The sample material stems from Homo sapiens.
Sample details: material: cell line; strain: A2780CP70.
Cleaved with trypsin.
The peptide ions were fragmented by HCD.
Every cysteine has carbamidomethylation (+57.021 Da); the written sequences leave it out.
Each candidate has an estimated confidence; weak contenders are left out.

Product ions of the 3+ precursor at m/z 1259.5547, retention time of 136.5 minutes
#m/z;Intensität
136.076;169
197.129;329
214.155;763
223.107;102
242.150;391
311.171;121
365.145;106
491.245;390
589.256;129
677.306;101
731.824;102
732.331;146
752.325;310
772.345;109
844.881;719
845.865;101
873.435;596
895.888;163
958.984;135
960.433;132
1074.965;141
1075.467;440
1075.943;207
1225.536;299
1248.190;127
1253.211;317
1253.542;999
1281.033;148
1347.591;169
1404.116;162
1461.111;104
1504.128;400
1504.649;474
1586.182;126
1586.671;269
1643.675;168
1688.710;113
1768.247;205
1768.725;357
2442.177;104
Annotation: 136.08 Imm-Y, 197.13 internal PV, 214.16 a2, 242.15 b2, 311.17 b3-18, 365.15 internal SYN, 491.25 y4, 589.26 b5-17, 677.31 y6, 731.82 y13^2, 732.33 y13^2 M+1, 752.33 b6-17, 844.88 y15^2, 873.44 y8, 1074.97 y19^2, 1225.54 y22^2, 1253.54 p-18^3, 1281.03 y23-17^2, 1461.11 y26^2, 1504.65 y27^2, 1586.18 b28^2, 1586.67 b28^2 M+1, 1643.68 b29^2, 1768.25 y31^2
What it could be:
- QISYNYSDLDQSN[Deamidated]VTEETPEGEEHHPVADTENK [80%]
- QISYNYSDLDQ[Deamidated]SNVTEETPEGEEHHPVADTENK [5%]
Precursor neutral mass: 3775.642 Da